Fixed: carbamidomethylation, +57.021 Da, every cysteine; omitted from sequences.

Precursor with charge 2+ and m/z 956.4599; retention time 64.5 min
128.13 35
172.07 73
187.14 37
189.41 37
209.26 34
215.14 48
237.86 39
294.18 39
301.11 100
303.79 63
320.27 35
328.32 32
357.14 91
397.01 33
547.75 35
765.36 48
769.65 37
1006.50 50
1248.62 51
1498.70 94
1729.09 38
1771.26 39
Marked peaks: 765.36 (y7), 1006.50 (y9 +LQ), 1248.62 (y11 +EI), 1498.70 (y13 +SY), 172.07 (b2 +NG), 301.11 (b3 +E)
ID: NGELSYEILQSVETDSK
Posterior probability: 90%
Modified residues: none | Molecular formula: C81H130N20O33 | Precursor error: -3.0 ppm | Explained intensity: 38% | Protein: Protocadherin-like protein (LOC116305383, A0A6P8IZC5) | Measured neutral mass: 1910.905 Da | Residues the ladder does not order: N1-G2, S5-Y6, E7-I8, L9-Q10, S11-K17

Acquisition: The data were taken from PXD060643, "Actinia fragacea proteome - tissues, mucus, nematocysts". The analysed material came from Actinia fragacea. Sample details: extract: SDT buffer protein extract, trypsin digest. Cleavage enzyme: trypsin. The instrument was Q Exactive HF.